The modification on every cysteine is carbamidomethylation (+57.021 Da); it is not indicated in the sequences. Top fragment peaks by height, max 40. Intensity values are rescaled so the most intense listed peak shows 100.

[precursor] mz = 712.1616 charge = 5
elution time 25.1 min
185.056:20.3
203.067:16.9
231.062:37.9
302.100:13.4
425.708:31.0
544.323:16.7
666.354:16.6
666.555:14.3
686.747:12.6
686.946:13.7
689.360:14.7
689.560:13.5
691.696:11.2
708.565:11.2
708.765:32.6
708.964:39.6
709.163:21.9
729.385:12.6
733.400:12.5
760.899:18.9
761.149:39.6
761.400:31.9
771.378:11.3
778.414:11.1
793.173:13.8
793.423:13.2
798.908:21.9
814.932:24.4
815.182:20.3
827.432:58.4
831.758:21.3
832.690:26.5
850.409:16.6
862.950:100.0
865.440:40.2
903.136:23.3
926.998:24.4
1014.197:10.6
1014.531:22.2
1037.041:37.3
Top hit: DDASKPVHLTCFIGYKAGMTHIVREADRPGSK
Est. probability: 99%
Also possible: none
Mods: only the fixed ones; Calculated monoisotopic mass: 3555.7715 Da; Error: +0.0 ppm; Explained intensity: 67%; Bond coverage: 15 of 31
Annotation: 862.950 = y16^2+, 827.432 = y15^2+, 865.440 = y23^3+, 708.964 = precursor-NH3^5+ isotope, 231.062 = b2, 1037.041 = y19^2+, 708.765 = precursor-NH3^5+, 425.708 = b8^2+, 926.998 = y17^2+, 903.136 = y24^3+, 1014.531 = y27^3+ isotope, 709.163 = precursor-NH3^5+ 2nd isotope, 831.758 = y22^3+, 203.067 = a2, 544.323 = y5, 850.409 = b8, 302.100 = b3, 729.385 = y20^3+, 733.400 = y13^2+, 771.378 = b14^2+, 691.696 = y19^3+, 708.565 = precursor-H2O^5+, 778.414 = y21^3+, 1014.197 = y27^3+

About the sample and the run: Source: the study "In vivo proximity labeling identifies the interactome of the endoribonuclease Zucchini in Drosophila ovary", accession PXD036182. Biological source: Drosophila melanogaster. Sample conditions: material: ovary; genotype: transgenic Zucchini-TurboID; treatment: bait: Zucchini-TurboID; extract: streptavidin-enriched biotinylated peptides. The protein sample was treated with trypsin for digestion. The mass spectrometer used was Orbitrap Eclipse, with HCD as the fragmentation method.